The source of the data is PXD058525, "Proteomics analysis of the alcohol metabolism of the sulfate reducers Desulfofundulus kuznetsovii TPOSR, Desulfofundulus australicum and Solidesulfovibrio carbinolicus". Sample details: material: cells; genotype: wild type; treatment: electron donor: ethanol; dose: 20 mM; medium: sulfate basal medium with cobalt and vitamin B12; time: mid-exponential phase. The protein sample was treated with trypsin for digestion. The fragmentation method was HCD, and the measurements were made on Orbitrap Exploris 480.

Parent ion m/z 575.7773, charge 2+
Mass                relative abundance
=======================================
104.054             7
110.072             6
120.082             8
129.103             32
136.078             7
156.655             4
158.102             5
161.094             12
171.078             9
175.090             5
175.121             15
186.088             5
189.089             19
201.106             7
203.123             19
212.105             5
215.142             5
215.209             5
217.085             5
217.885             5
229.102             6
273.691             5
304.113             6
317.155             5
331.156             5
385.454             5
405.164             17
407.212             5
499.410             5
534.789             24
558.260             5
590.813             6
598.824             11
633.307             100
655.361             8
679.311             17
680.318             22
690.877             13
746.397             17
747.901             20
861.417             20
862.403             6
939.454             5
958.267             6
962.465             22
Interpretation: TSTDIPEMTR (confidence 99%)
PTMs: none
Formula: C46H79N13O19S
Monoisotopic mass: 1149.5336 Da
Interpreted peaks:
immonium M: 104.054
a2: 161.094
b2-18: 171.078
y1: 175.121
b2: 189.089
internal TD: 217.085
y5(2+): 317.155
b4: 405.164
y3: 407.212
y5: 633.307
y6: 746.397
y7: 861.417
y8: 962.465